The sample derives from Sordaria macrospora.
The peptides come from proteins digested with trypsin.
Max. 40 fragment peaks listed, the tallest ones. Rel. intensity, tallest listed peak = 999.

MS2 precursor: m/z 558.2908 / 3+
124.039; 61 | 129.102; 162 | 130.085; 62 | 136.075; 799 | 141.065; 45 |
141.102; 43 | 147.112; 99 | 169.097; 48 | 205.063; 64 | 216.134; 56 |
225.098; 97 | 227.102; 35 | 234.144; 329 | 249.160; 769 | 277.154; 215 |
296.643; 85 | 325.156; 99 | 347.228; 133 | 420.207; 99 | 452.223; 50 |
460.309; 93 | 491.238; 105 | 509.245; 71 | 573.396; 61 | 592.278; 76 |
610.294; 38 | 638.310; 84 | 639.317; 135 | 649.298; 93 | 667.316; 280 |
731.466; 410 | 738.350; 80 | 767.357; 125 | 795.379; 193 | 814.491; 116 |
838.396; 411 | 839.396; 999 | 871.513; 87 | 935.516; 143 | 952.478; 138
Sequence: HSLGGGTGAGM(ox)GTLLISK
ID confidence: 90%
Other possibilities: none found
Modifications: oxidation on M11
Elemental formula: C70H121N21O24S
Theoretical neutral mass: 1671.8614 Da
Precursor error: -6.5 ppm
Explained intensity: 42%
Bond coverage: 13 of 17
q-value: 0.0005
Observed mass: 1671.851 Da
Residues whose order the peaks leave open: H1-S2, L3-G5, G12-T13
Peak annotations: y1-18 (129.10) | y1-17 (130.09) | y1 (147.11) | y2-18 (216.13) | b2 (225.10) | y2 (234.14) | b7-18^2+ (296.64) | b8-18^2+ (325.16) | y3 (347.23) | b5 (452.22) | y4 (460.31) | b6-18 (491.24) | b6 (509.25) | y5 (573.40) | b7-18 (592.28) | b7 (610.29) | a8 (639.32) | b8-18 (649.30) | b8 (667.32) | y7 (731.47) | b9 (738.35) | b10 (795.38) | y9 (935.52)